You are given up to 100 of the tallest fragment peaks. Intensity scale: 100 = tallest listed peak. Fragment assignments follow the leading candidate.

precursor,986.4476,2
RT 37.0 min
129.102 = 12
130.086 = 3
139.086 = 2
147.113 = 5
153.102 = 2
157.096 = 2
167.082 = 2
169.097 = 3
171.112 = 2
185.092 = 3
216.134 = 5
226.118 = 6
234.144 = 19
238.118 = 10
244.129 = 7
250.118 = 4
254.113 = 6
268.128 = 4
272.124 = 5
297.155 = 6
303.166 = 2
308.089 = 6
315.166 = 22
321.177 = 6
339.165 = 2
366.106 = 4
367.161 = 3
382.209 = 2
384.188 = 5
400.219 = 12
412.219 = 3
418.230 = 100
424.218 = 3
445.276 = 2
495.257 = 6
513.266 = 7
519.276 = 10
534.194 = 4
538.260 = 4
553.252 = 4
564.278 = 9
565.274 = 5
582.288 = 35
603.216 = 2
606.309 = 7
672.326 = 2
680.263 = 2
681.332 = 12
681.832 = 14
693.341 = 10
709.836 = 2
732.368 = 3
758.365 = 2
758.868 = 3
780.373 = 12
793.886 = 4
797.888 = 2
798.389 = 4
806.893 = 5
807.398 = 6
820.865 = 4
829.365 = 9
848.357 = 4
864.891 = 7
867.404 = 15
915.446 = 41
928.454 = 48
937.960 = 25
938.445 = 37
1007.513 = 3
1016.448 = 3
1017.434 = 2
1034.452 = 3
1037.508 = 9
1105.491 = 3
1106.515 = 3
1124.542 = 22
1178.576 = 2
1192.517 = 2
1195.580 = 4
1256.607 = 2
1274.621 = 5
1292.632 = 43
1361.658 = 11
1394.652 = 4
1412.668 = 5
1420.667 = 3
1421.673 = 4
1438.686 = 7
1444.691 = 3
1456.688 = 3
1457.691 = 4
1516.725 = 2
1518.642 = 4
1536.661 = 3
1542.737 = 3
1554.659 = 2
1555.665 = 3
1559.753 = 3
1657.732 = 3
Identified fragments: 147.11 = y1 | 234.14 = y2 | 321.18 = y3 | 418.23 = y4 | 519.28 = y5 | 606.31 = y6 | 693.34 = y7 | 780.37 = y8 | 867.40 = y9 | 938.45 = y10 | 1037.51 = y11 | 1124.54 = y12 | 1195.58 = y13 | 1292.63 = y14 | 1657.73 = y17 | 829.37 = y17 2+ | 864.89 = y18 2+ | 244.13 = b2 | 315.17 = b3 | 412.22 = b4 | 513.27 = b5 | 680.26 = b6 | 848.36 = b8 | 1034.45 = b10 | 1105.49 = b11 | 553.25 = b11 2+ | 1192.52 = b12 | 1554.66 = b16 | 129.10 = y1-H2O | 130.09 = y1-NH3 | 303.17 = y3-H2O | 400.22 = y4-H2O | 1274.62 = y14-H2O | 1361.66 = y15-H3PO4 | 681.33 = y15-H3PO4 2+ | 1559.75 = y17-H3PO4 | 226.12 = b2-H2O | 297.16 = b3-H2O | 495.26 = b5-H2O | 582.29 = b6-H3PO4 | 1016.45 = b10-H2O | 1017.43 = b10-NH3 | 1007.51 = b11-H3PO4 | 1456.69 = b16-H3PO4 | 1536.66 = b16-H2O | 216.13 = a2 | 157.10 = internal PS-CO | 167.08 = internal PS-H2O | 169.10 = internal AP | 171.11 = internal VA | 185.09 = internal PS | 254.11 = internal PSS-H2O | 272.12 = internal PSS | 366.11 = internal PTS(ph) | 534.19 = internal PTS(ph)PA | 681.83 = y15-H3PO4 2+ isotope | 1457.69 = b16-H3PO4 isotope | 1555.67 = b16 isotope
Match: KDAPTS(ph)PASVASSSSTPSSK, probability 0.99
Chemical formula: C77H131N22O36P; Calculated monoisotopic mass: 1970.8834 Da; Mass error: -1.4 ppm; Explained intensity: 69%; Bond coverage: 18 of 19; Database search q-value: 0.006; Precursor neutral mass: 1970.881 Da; Order not fixed by the main ion series: K1-D2

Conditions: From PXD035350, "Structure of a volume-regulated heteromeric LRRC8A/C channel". Species listed for the study: Homo sapiens and Mus musculus. Proteolytic enzyme: trypsin. Acquisition instrument: Orbitrap Exploris 480.